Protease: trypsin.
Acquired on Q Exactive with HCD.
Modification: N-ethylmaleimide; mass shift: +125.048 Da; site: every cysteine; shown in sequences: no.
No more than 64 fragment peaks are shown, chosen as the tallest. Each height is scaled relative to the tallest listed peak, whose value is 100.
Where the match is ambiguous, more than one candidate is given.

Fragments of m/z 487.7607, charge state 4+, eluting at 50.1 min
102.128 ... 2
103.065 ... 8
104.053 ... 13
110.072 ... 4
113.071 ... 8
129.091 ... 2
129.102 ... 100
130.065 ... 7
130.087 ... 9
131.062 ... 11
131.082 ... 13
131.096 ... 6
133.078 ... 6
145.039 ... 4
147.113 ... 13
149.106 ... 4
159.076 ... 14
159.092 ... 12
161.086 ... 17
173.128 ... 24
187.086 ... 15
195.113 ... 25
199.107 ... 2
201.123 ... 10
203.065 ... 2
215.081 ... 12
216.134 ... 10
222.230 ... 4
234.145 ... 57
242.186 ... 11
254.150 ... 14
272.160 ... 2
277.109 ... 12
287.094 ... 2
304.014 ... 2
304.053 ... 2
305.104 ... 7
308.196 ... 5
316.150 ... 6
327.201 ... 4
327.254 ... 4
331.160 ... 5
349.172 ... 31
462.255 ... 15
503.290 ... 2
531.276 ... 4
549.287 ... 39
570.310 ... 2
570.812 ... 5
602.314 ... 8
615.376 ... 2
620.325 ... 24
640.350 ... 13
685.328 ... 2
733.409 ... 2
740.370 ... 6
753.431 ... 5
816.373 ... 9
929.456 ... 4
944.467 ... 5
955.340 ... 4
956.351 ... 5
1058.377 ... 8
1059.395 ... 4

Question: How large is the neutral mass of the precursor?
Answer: M = (m/z − 1.00728) × 4 = 1947.014 Da.

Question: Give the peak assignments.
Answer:
147.11 y1
234.15 y2
349.17 y3
462.26 y4
549.29 y5
620.33 y6
733.41 y7
159.08 b2
272.16 b3
129.10 y1-H2O
130.09 y1-NH3
216.13 y2-H2O
331.16 y3-H2O
531.28 y5-H2O
602.31 y6-H2O
254.15 b3-H2O
131.08 a2
173.13 int(SL-CO)
199.11 int(PT)
201.12 int(SL)
203.07 int(DS)
242.19 int(LK)
316.15 int(SLD)
327.20 int(KPT)
685.33 int(PTKWDG)
104.05 immonium M
159.09 immonium W

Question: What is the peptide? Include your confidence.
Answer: ASLKPTKWDGMLASLDSK 0.99

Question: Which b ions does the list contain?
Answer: b2 and b3.

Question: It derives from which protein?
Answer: L-cystine-binding protein TcyJ (tcyJ, P0AEM9), residues 82 to 99.

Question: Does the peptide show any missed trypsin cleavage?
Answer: 1 altogether: after K7.

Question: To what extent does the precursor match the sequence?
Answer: A theoretical m/z of 487.7607 puts the error at +0.1 ppm.